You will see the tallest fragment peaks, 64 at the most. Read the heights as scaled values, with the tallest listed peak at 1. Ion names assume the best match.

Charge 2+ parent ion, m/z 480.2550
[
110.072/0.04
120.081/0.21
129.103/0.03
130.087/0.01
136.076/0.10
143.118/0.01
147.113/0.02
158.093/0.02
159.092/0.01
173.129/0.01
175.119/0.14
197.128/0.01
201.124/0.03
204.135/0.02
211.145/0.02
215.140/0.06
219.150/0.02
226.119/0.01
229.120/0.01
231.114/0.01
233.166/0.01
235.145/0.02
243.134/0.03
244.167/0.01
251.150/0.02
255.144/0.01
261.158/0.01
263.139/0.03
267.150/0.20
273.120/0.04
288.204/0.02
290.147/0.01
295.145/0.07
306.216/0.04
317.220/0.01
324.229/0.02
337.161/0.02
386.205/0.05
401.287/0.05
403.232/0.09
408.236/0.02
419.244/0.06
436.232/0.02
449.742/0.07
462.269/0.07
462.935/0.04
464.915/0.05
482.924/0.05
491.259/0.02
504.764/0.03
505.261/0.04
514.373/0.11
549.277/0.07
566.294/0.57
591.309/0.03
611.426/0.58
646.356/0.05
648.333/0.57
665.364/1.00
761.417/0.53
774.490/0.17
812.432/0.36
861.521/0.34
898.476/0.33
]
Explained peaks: imm F (120.08) | imm Y (136.08) | y1-17 (158.09) | y1 (175.12) | int LD-28 (201.12) | int LD (229.12) | int VY-28 (235.15) | int VY (263.14) | a2 (267.15) | y2-17 (273.12) | y2 (290.15) | b2 (295.15) | y3-17 (386.21) | y3 (403.23) | y4 (566.29) | y5-17 (648.33) | y5 (665.36) | y6 (812.43)
Suggested sequence: FFVYLDR (near certain, 99%)
Modifications: none; Chemical formula: C48H66N10O11; Calculated mass: 958.4913 Da; Cleavages seen: 6 of 6; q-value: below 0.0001; From protein: Cullin family protein (BN1205_083170, B9QE00); Taxon: Toxoplasma gondii; Measured neutral mass: 958.495 Da; Order not fixed by the main ion series: none
Another precursor seems to contribute: VSYPLLIR/2 at m/z 480.80, with y2 (288.20) | y3 (401.29) | y4 (514.37) | y5 (611.43) | y6 (774.49) | y7 (861.52)

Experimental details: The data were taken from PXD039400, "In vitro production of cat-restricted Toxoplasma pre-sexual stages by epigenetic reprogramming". The study covers Homo sapiens and Toxoplasma gondii RH. Conditions of this sample: strain: RH AP2XII-1 mAID / AP2XI-2 mAID; material: infected human foreskin fibroblast cells; genotype: AP2XII-1 and AP2XI-2 conditional double knockdown (auxin-inducible degron); treatment: indole-3-acetic acid (AP2 depletion); time: 48 h; medium: DMEM with 10% fetal bovine serum. The proteins were cleaved with trypsin. Data were collected on Q Exactive HF.